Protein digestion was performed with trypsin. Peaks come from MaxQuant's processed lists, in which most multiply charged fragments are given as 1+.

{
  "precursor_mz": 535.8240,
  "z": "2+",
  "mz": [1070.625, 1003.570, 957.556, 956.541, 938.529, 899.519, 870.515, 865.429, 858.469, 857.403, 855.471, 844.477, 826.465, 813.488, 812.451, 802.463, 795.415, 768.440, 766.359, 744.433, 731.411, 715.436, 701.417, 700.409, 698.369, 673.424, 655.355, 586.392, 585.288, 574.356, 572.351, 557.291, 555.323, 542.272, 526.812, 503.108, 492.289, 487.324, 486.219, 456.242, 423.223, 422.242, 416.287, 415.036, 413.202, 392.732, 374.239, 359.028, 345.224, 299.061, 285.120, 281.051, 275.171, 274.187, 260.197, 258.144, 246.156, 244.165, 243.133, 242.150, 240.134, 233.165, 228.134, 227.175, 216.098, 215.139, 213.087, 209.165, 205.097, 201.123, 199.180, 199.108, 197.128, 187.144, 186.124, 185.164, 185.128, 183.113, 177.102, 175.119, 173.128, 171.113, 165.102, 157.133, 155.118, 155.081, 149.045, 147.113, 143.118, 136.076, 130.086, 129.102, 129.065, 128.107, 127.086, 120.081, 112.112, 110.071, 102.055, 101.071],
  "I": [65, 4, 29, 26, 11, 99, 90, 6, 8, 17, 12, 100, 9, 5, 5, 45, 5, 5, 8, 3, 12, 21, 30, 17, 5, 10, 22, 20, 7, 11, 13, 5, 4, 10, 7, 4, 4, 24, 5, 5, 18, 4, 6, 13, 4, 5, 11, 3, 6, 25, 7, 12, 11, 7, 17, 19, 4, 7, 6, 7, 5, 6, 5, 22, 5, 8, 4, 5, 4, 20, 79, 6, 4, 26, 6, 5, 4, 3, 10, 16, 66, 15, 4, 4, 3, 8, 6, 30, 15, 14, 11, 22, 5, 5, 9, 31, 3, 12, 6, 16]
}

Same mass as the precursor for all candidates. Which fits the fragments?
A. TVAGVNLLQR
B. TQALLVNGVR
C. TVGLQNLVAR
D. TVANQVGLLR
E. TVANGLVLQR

Selected: C, TVGLQNLVAR. For the b and y ions, the match counts are 3 for A, 2 for B, 9 for C, 3 for D and 3 for E.

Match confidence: good
Peak identities: 101.07 [Q immonium], 173.13 [a2], 175.12 [y1], 183.11 [b2-H2O], 201.12 [b2], 240.13 [b3-H2O], 246.16 [y2], 258.14 [b3], 345.22 [y3], 526.81 [precursor-H2O++], 555.32 [y5-NH3], 572.35 [y5], 700.41 [y6], 813.49 [y7], 870.52 [y8], 1070.63 [precursor]
Another precursor seems to contribute: ILEGELGVIK, 2+, precursor 535.83. Ions: 147.11 [y1], 227.18 [b2], 260.20 [y2], 416.29 [y4], 715.44 [y7], 844.48 [y8], 957.56 [y9]